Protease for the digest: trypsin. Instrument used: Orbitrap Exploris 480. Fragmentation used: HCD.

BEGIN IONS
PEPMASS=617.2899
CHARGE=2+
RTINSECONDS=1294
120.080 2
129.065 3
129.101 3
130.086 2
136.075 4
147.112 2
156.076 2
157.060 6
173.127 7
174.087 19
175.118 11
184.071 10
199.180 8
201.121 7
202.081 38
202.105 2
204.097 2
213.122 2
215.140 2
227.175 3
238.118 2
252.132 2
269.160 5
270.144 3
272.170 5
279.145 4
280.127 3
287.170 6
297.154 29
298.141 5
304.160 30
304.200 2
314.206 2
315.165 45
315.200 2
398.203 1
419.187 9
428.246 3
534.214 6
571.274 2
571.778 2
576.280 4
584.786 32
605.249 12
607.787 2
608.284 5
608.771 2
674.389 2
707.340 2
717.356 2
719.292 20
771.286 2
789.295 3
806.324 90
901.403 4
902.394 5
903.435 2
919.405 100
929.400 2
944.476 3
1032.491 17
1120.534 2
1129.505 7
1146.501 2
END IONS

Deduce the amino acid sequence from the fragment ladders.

Precursor: m/z 617.2899; charge: 2+; neutral mass: 1232.565 Da.

y ladder as read from the C-terminus, with water plus a proton (19.018) as the base:
y1 175.118: +156.100 = R
y2 304.160: +129.042 = E
y3 419.187: +115.027 = D
y4 534.214: +115.027 = D
y5 605.249: +71.035 = A
y6 719.292: +114.043 = N
y7 806.324: +87.032 = S
y8 919.405: +113.081 = L/I
y9 1032.491: +113.086 = L/I
From the last y ion to the whole peptide (MH+): 201.08 = a gap that fits N + S (order open)

Stepping through the b ions from the N-terminus, beginning from a proton (1.007):
b2 202.081: +201.074 = a gap that fits N + S (order open)
b3 315.165: +113.084 = L/I
b4 428.246: +113.081 = L/I

The steps fix <gap 201.074>LLSNADDER, where a mass stands for residues that they leave open. I and L are not distinguished.

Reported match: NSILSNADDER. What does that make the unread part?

201.074: NS, 201.075 by calculation
Peptide mass: 1232.563 Da (calculated).

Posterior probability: 99%
Peak identities:
SI-28 internal: 173.127
a2: 174.087
y1: 175.118
b2-18: 184.071
IL-28 internal: 199.180
SI internal: 201.121
b2: 202.081
IL internal: 227.175
a3: 287.170
b3-18: 297.154
b3-17: 298.141
y2: 304.160
SIL internal: 314.206
b3: 315.165
y3: 419.187
b4: 428.246
y4: 534.214
y5: 605.249
precursor-18^2: 608.284
precursor-17^2: 608.771
y6: 719.292
y7-17: 789.295
y7: 806.324
y8-18: 901.403
y8: 919.405
y9: 1032.491